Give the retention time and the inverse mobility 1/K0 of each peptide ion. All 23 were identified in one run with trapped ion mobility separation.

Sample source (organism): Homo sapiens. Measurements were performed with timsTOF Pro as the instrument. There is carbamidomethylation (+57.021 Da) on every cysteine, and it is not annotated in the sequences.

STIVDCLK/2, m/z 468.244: 41.7 min, 1/K0 0.815
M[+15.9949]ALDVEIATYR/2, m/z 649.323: 55.6 min, 1/K0 0.946
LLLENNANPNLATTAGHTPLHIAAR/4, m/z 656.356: 59.0 min, 1/K0 0.934
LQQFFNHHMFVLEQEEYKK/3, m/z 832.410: 55.6 min, 1/K0 1.045
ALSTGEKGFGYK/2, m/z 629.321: 29.1 min, 1/K0 0.957
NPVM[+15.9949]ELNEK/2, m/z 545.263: 27.1 min, 1/K0 0.867
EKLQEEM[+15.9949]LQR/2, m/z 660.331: 22.7 min, 1/K0 0.949
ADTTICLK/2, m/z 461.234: 31.7 min, 1/K0 0.815
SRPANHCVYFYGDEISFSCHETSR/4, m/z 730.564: 48.4 min, 1/K0 0.975
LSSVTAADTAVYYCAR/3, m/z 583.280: 52.0 min, 1/K0 0.874
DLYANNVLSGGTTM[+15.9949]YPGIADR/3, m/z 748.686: 69.8 min, 1/K0 0.927
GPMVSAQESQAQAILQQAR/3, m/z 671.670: 59.8 min, 1/K0 0.955
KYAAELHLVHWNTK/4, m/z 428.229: 40.3 min, 1/K0 0.769
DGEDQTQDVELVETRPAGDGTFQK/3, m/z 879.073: 51.8 min, 1/K0 1.069
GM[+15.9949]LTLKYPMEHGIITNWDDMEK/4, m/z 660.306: 64.3 min, 1/K0 0.894
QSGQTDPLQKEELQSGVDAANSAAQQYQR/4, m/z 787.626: 55.6 min, 1/K0 1.007
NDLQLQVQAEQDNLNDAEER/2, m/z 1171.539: 56.3 min, 1/K0 1.237
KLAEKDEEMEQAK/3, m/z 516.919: 15.6 min, 1/K0 0.827
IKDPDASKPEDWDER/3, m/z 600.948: 31.3 min, 1/K0 0.846
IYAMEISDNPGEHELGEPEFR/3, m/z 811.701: 64.7 min, 1/K0 0.975
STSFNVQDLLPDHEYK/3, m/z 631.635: 68.6 min, 1/K0 0.907
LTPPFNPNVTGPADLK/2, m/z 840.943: 65.6 min, 1/K0 1.070
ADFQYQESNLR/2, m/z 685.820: 39.7 min, 1/K0 0.959